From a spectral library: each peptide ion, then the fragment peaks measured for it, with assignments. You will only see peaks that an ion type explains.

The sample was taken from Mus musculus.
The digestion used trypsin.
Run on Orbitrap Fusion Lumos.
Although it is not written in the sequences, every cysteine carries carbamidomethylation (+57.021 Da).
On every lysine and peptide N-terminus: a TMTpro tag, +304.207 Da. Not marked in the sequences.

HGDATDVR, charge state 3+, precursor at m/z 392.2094
110.0712 47 immonium H
112.0868 3 immonium R-NH3
158.0924 9 y1-NH3
159.0764 3 int. DA-CO
173.0557 2 int. GD
175.1189 37 y1
187.0713 2 int. DA
187.1076 5 int. DV-CO
215.1026 2 int. DV
217.0818 2 int. TD
221.6403 43 b1++
244.0928 2 int. GDA
257.1597 11 y2-NH3
270.1085 5 int. DAT-H2O
274.1874 100 y2
288.1191 3 int. DAT
305.2145 32 intact tag
372.1880 2 y3-NH3
389.2144 6 y3
414.2785 6 a1
442.2736 7 b1
490.2622 4 y4
499.2948 12 b2
561.2993 14 y5
596.3111 2 b3-H2O
614.3218 49 b3
676.3261 4 y6
685.3591 4 b4
733.3475 11 y7
768.3961 3 b5-H2O
Confidence: 99%

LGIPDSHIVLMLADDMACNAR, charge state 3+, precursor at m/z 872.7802
110.0708 80 immonium H
175.1184 16 y1
197.1027 10 int. SH-CO
213.0862 14 int. PD
213.1595 7 int. IV
225.0977 11 int. SH
300.1178 10 int. PDS
305.2137 17 intact tag
338.1811 6 int. SHI
390.3027 7 a1
418.2974 22 b1
475.3187 22 b2
560.4077 24 a3
588.4026 100 b3
722.3052 44 y6
800.4816 44 b5
837.3314 37 y7
887.5137 77 b6
952.3577 16 y8
996.5778 54 a7
1006.5604 22 b7-H2O
1023.3946 27 y9
1024.5728 77 b7
1136.4808 25 y10
1137.6566 36 b8
1236.7262 29 b9
1267.5192 38 y11
1380.6031 34 y12
1479.6700 41 y13
1592.7576 10 y14
Confidence: 99%

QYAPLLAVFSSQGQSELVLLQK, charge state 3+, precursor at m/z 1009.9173
120.0804 35 immonium F
136.0753 38 immonium Y
169.0966 7 int. AP
183.1486 15 int. PL-CO
211.1435 15 int. PL
235.1067 7 int. YA
305.2137 30 intact tag
330.1653 7 int. SEL
433.2720 22 b1
451.3190 100 y1
562.3502 7 y2-NH3
579.3765 28 y2
596.3347 22 b2
667.3719 89 b3
692.4604 25 y3
764.4247 19 b4
805.5442 21 y4
877.5068 50 b5
990.5903 25 b6
1061.6274 63 b7
1160.6960 31 b8
Confidence: 99%

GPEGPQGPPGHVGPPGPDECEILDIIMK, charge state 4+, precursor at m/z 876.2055
110.0708 5 immonium H
201.1229 4 int. LD-CO
213.0862 4 int. PD
226.1178 9 int. PQ
229.1175 6 int. LD
283.1394 5 int. GPQ
290.0793 8 int. EC
305.2140 14 intact tag
342.1287 5 int. PDE
342.2012 9 int. ILD
362.2348 16 b1
367.1602 4 int. PGPD
451.3187 75 y1
464.2128 7 int. PPGPD
545.2818 9 int. PPGHVG
560.3345 5 a3
582.3589 100 y2
588.3298 37 b3
593.2549 4 int. PPGPDE
627.3398 6 b4-H2O
645.3509 65 b4
695.4420 55 y3
784.9078 4 b14++
808.5258 13 y4
842.4651 5 a6
853.4366 5 b6-NH3
870.4608 29 b6
909.4705 5 b7-H2O
923.5521 14 y5
927.4827 64 b7
1036.6361 7 y6
1287.6735 25 a11
1315.6664 40 b11
1414.7336 17 b12
1471.7561 40 b13
1722.8826 24 b16
1934.9633 25 b18
2064.0027 29 b19
2325.0808 13 a21
2336.0503 5 b21-NH3
2353.0759 53 b21
2466.1643 12 b22
2694.2722 17 b24
Confidence: 99%